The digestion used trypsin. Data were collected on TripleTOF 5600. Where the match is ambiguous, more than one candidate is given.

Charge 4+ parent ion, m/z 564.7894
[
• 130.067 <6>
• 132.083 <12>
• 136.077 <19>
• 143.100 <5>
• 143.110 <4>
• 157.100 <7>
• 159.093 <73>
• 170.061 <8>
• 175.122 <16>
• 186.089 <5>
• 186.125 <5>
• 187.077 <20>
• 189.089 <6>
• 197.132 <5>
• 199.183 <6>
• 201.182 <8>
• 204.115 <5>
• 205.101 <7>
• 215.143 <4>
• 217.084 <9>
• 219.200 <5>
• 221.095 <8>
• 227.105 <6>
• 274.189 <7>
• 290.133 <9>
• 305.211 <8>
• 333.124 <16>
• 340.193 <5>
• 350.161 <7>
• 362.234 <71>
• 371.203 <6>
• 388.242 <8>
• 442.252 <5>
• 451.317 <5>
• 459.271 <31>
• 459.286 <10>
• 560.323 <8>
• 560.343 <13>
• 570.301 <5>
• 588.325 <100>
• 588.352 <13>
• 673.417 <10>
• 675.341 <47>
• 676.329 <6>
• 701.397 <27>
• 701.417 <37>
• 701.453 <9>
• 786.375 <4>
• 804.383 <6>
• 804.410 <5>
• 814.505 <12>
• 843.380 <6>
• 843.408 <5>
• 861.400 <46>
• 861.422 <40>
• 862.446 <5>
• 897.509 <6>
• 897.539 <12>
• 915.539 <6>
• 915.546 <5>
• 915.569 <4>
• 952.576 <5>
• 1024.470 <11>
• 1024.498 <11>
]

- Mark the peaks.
  175.122 y1
274.189 y2
459.271 y4
675.341 y6
804.383 y7
861.400 y8
362.234 b1
459.286 b2
588.325 b3
701.417 b4
814.505 b5
915.546 b6
371.203 y3-NH3
570.301 y5-H2O
786.375 y7-H2O
843.408 y8-H2O
897.539 b6-H2O
560.343 a3
673.417 a4
186.089 int(AN)
227.105 int(PE)
159.093 imm. W
305.211 tag ion

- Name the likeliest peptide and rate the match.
  #1 [+304.2054]-GPELLTM[+15.9949]WFGESEANVR | firm